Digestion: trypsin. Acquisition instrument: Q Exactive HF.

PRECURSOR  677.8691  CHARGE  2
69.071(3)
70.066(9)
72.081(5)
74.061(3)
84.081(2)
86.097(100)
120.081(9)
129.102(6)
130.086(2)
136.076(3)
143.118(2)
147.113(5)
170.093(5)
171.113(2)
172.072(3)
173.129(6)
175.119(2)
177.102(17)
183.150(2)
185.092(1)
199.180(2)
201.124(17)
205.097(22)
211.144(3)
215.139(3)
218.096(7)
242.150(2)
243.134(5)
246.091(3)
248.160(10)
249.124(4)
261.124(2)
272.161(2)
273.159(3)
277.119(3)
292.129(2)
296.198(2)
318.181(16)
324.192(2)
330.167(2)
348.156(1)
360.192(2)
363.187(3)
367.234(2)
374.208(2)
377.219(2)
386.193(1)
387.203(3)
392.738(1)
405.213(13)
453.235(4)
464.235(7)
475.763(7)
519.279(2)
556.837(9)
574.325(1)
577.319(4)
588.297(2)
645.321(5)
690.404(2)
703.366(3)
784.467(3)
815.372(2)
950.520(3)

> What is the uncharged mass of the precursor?
First m/z − 1.00728, then × 2: 1353.724 Da.

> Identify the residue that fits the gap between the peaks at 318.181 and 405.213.
gap=87.032; residue=serine (S); residue mass=87.032

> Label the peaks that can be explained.
86.097 immonium L/I, 205.097 b2, 177.102 a2, 201.124 int(IS), 318.181 b3, 405.213 b4, 248.160 y2, 70.066 immonium P, 120.081 immonium F, 475.763 y8²⁺, 464.235 y4, 173.129 int(IS-CO), 129.102 y1-H2O, 147.113 y1, 577.319 y5, 363.187 y3, 387.203 b4-H2O, 215.139 int(IT), 703.366 int(PYLITD), 136.076 immonium Y, 950.520 y8, 74.061 immonium T, 519.279 y9²⁺, 374.208 int(PYL), 690.404 y6, 377.219 a4, 84.081 immonium K-NH3, 261.124 int(PY), 130.086 y1-NH3, 330.167 int(ITD), 185.092 int(SP), 348.156 int(SPY)

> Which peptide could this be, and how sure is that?
GFISPYLITDTK [0.99]

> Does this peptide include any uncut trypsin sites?
None were missed.

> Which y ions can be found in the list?
y1, y2, y3, y4, y5, y6, y8 and y9.

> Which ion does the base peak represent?
m/z 86.097 is due to immonium L/I, that is, the immonium ion of leucine or isoleucine.

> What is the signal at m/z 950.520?
m/z 950.520 is due to y8, that is, the last 8 residues (PYLITDTK), charge 1+.